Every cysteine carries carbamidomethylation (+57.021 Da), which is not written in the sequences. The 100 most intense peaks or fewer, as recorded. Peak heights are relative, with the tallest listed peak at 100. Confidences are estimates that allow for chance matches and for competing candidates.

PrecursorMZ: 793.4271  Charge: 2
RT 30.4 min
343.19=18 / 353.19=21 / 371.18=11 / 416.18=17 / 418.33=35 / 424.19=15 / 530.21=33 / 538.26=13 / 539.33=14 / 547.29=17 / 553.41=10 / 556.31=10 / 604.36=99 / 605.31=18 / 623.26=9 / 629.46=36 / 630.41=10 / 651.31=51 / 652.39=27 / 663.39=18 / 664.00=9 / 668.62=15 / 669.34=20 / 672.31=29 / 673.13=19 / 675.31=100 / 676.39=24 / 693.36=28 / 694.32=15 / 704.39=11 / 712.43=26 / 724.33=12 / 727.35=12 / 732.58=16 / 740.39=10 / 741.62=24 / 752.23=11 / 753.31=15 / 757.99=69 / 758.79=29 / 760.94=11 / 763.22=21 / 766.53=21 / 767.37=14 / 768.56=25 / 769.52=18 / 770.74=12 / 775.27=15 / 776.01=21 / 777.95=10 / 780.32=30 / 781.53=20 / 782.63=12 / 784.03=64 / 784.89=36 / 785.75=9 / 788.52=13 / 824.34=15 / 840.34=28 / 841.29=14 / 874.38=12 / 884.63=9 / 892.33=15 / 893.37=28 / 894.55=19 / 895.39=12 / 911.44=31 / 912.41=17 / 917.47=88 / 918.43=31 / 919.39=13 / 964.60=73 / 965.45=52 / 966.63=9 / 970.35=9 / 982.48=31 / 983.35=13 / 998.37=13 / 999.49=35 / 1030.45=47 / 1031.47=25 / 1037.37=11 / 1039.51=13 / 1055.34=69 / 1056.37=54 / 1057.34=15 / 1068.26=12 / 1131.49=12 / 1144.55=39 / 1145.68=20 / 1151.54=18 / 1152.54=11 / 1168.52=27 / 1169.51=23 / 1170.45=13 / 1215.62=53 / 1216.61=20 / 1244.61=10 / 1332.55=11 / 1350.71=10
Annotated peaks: 418.33 y4, 547.29 y5 +E, 604.36 y6 +G, 675.31 y7 +A, 788.52 y8 +I, 917.47 y9 +E, 1030.45 y10 +L, 1144.55 y11 +N, 1215.62 y12 +A, 672.31 y13²⁺ +Q, 371.18 b3 +ELQ, 556.31 b5 +AN, 669.34 b6 +L, 911.44 b8 +EI, 982.48 b9 +A, 1039.51 b10 +G, 1168.52 b11 +E, 530.21 y5-NH3, 353.19 b3-H2O, 424.19 b4-H2O, 538.26 b5-H2O, 651.31 b6-H2O, 780.32 b7-H2O, 1151.54 b11-NH3, 343.19 a3, 605.31 y6 isotope, 676.39 y7 isotope, 912.41 b8 isotope, 918.43 y9 isotope, 983.35 b9 isotope, 1031.47 y10 isotope, 1145.68 y11 isotope, 1152.54 b11-NH3 isotope, 1169.51 b11 isotope, 1216.61 y12 isotope
Likeliest peptide: ELQANLEIAGESIAK
Probability: 99%
PTMs: none
Elemental formula: C68H116N18O25
Calculated mass: 1584.8359 Da
Mass error: +2.4 ppm
Cleavages seen: 10 of 14
Precursor neutral mass: 1584.840 Da

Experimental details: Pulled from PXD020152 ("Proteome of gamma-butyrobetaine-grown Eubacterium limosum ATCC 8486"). In terms of species, the sample is from Eubacterium limosum. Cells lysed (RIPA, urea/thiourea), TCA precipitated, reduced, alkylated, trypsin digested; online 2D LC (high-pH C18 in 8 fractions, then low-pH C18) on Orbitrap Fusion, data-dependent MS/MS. Recorded for this sample: strain: ATCC 8486; genome: CP019962.1; material: cells; treatment: gamma-butyrobetaine as growth substrate; dose: 50 mM; medium: defined anaerobic low salt medium. Digested with trypsin. Mass spectrometer: Orbitrap Fusion. Low-resolution MS/MS; allow 0.5 m/z on fragment masses.